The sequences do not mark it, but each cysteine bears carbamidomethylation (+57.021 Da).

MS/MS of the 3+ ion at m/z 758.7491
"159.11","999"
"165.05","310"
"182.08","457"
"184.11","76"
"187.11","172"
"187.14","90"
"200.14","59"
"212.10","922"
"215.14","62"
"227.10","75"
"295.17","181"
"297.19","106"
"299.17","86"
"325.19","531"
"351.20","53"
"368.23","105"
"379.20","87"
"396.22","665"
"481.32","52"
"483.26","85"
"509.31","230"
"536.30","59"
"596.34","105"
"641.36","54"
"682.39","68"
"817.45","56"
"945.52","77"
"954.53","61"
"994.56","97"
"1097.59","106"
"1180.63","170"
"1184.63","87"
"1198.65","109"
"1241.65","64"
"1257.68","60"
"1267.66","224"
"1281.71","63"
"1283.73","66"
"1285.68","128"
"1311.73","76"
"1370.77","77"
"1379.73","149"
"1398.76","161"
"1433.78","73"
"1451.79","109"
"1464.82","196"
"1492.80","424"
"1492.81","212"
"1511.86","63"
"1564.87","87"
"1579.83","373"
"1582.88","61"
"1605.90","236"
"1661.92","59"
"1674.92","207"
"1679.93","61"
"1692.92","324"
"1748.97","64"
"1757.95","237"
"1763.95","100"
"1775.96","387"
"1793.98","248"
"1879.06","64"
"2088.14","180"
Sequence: SVPNIAISPKSADREIISTLY
Reliability: confident
Molecular formula: C101H168N26O33
Share of listed intensity explained: 49%
Cleavages seen: 10 of 20
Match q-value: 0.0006
From protein: Hydroxyacid-oxoacid transhydrogenase, mitochondrial (hphd-1, Q9U2M4)
Position in protein: 438-458
Species: Caenorhabditis elegans
Observed mass: 2273.225 Da
Cleavage: one end was not made by the enzyme
Stretches of unproven order: S1-V2, P3-I5, P9-K10, A12-D13, R14-T19
Peak assignments: 159.11 a(2), 396.22 PNIA internal, 325.19 PNI internal, 182.08 y(1), 1492.80 y(13), 1579.83 y(14), 1692.92 y(15), 509.31 PNIAI internal, 1267.66 y(11), 1674.92 y(15)-18, 295.17 y(2), 2088.14 y(19), 187.11 b(2), 1180.63 y(10), 596.34 PNIAIS internal, 1763.95 y(16), 994.56 y(8), 299.17 NIA internal

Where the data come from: Material from Caenorhabditis elegans was analysed. Sample details: strain: syp-4::ha(ie29); gfp::cosa-1(meIs8); genotype: HA-tagged SYP-4, GFP-tagged COSA-1; material: meiotic nuclei from germline; time: young adult (48 hours after L1); medium: peptone-enriched nematode growth medium with E. coli OP50; treatment: bait: anti-HA antibody (SYP-4::HA); extract: anti-HA immunoprecipitation, in-gel digestion. Cleaved with chymotrypsin.